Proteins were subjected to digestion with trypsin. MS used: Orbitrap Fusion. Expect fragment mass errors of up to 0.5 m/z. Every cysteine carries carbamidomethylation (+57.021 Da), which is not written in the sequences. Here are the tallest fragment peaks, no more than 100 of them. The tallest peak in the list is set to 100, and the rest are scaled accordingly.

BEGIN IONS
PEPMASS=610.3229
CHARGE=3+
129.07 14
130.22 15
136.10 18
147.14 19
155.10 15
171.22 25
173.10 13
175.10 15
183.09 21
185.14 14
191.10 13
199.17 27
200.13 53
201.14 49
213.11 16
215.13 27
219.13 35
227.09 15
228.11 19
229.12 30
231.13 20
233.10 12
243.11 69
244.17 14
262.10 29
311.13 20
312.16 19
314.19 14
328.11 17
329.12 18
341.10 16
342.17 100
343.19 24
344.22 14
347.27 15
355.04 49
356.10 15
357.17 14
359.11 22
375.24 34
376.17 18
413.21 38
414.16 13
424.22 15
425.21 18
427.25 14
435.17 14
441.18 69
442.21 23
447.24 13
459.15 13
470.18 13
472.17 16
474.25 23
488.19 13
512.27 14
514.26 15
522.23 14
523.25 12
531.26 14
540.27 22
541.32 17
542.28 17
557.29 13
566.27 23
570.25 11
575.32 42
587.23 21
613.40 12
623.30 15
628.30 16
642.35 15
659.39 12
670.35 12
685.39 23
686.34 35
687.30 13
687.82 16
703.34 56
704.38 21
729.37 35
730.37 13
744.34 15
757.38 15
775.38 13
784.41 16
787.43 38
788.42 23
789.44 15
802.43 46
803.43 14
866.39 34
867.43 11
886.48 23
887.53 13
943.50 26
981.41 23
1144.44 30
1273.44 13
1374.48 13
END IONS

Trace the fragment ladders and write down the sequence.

The precursor ion at m/z 610.3229 carries charge 3+, so its neutral mass is 1827.947 Da.

y series (read from the C-terminus; start 19.018, water plus a proton):
y1 147.14: +128.12 = K/Q
y2 262.10: +114.96 = D
y3 375.24: +113.14 = L/I
y4 474.25: +99.01 = V
y5 575.32: +101.07 = T
y6 703.34: +128.02 = K/Q
y7 802.43: +99.09 = V
Going from the last y ion to the whole peptide (MH+): 1026.52 = an unresolved gap

b ions in order from the N-terminus, measured from a proton (1.007):
b2 243.11: +242.10 = maybe E + L/I, or K/Q + N; order not shown
b3 342.17: +99.06 = V
b5 540.27: +198.10 = maybe P + T, or V + V; order not shown

From b 540.27, y 802.43 and the neutral mass: 487.26 = an unresolved gap

Result: [242.10 Da]V[198.10 Da][487.26 Da]V(K/Q)TVLD(K/Q), incomplete where a mass is shown. Mass does not tell L from I, so L stands for either.

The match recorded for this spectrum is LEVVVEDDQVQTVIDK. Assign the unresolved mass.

242.10: LE, 242.127 by calculation
198.10: VV, 198.137 by calculation
487.26: EDDQ, 487.155 by calculation
Whole peptide: calculated 1827.947 Da, measured 1827.947.

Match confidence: near certain, 99%
Identified fragments:
y1	147.14
y2	262.10
y3	375.24
y4	474.25
y5	575.32
y6	703.34
y7	802.43
y13^2+	744.34
b2	243.11
b3	342.17
b5	540.27
b11^2+	628.30
y1-H2O	129.07
y5-H2O	557.29
y6-H2O	685.39
b14-H2O^2+	775.38
a2	215.13
a3	314.19
a4	413.21
a5	512.27
b4 or b8-H2O^2+	441.18
b9^2+ or y9-H2O^2+	514.26
b7 or b14^2+	784.41
y6 M+1	704.38
y7 M+1	803.43